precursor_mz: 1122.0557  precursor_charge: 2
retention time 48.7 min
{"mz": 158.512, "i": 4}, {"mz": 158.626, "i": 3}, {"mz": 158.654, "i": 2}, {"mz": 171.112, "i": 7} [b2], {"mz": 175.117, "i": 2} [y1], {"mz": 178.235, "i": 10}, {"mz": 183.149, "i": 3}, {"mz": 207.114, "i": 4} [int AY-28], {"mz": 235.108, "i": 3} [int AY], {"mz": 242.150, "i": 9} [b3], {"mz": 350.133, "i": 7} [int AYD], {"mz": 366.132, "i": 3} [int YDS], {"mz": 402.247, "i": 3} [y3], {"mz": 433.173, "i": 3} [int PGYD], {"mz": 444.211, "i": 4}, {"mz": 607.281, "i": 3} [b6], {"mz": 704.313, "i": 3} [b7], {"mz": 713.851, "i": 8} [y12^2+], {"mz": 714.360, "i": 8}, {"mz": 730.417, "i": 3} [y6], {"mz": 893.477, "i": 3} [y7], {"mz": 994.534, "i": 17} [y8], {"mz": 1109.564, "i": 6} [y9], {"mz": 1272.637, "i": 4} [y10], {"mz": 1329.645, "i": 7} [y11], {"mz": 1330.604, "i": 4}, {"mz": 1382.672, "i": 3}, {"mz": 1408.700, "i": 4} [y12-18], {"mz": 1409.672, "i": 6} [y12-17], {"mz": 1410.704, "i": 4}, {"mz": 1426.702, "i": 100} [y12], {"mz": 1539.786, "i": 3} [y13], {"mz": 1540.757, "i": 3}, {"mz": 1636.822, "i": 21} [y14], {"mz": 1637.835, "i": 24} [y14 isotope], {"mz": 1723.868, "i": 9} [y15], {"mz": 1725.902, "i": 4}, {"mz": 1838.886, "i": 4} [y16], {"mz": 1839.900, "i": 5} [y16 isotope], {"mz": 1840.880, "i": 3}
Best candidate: AVAYDSPIPGYDTYNTLNLR
Estimated probability: 99%
Chemical formula: C101H151N25O33; Theoretical neutral mass: 2242.0906 Da; Error: +2.8 ppm; Share of listed intensity explained: 83%; From protein: Uncharacterized protein (I4F81_011762, A0ACC3CG76); Residues whose order the peaks leave open: A1-V2, N15-L17, N18-L19

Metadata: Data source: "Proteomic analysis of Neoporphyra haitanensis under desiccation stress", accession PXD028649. The sample originates from Pyropia haitanensis. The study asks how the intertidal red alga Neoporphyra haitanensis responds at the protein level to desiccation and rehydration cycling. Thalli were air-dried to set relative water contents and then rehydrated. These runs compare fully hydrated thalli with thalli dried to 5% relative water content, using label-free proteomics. The sample: material: thalli; treatment: desiccation to 5% relative water content. Digestion: trypsin. The measurements used Orbitrap Fusion Lumos as the mass spectrometer and HCD for fragmentation.